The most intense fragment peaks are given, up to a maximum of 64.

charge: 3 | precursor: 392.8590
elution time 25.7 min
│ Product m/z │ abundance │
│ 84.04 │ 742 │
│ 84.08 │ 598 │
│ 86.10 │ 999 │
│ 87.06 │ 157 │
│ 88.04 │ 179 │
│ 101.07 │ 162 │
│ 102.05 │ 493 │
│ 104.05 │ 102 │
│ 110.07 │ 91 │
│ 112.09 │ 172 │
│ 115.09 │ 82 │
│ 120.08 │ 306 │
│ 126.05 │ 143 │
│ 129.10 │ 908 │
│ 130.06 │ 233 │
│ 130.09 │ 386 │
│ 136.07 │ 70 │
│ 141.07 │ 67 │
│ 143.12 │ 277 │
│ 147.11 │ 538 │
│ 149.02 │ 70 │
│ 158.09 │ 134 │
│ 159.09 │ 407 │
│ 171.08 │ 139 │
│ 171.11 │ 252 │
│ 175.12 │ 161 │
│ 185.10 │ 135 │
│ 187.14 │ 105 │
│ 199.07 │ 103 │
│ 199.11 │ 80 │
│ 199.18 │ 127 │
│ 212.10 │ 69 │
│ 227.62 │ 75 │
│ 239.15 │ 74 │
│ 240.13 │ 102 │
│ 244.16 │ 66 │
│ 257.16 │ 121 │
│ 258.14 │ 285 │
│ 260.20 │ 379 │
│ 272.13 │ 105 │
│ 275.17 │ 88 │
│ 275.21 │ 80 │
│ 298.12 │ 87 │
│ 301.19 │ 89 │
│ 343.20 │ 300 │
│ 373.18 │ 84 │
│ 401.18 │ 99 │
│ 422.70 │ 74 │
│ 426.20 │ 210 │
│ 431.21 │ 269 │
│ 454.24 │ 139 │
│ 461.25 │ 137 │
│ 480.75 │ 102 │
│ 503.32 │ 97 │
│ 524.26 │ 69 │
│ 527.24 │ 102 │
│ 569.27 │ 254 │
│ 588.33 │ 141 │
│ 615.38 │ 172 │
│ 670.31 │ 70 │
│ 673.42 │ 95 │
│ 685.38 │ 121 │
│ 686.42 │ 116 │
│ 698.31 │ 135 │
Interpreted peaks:
147.11: y1
275.17: y2
461.25: y3
431.21: y6 2+
480.75: y7 2+
524.26: y8 2+
129.10: y1-H2O
130.09: y1-NH3
257.16: y2-H2O
258.14: y2-NH3
422.70: y6-NH3 2+
199.07: b2-H2O
454.24: b4-H2O
227.62: b4-H2O 2+
569.27: b5-H2O
698.31: b6-H2O
102.05: a1
401.18: int RDE
84.04: Imm-E-H2O
84.08: Imm-K-NH3
88.04: Imm-D
101.07: Imm-Q
112.09: Imm-R-NH3
159.09: Imm-W
Peptide candidates:
1. ESVRDEWQK (0.99)
Modifications: none
Formula: C50H77N15O18
Theoretical neutral mass: 1175.5571 Da
Matched intensity: 51%
Cleavages seen: 6 of 8
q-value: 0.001
Protein match: Envoplakin a (evpla, A0A671YGU6)
Species: Sparus aurata
Observed mass: 1175.555 Da
Order not fixed by the main ion series: R4-E6

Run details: In terms of species, the sample is from Sparus aurata. Sample conditions: material: skin mucus; treatment: hypoxia. Digest: trypsin. Note that the instrument was Q Exactive.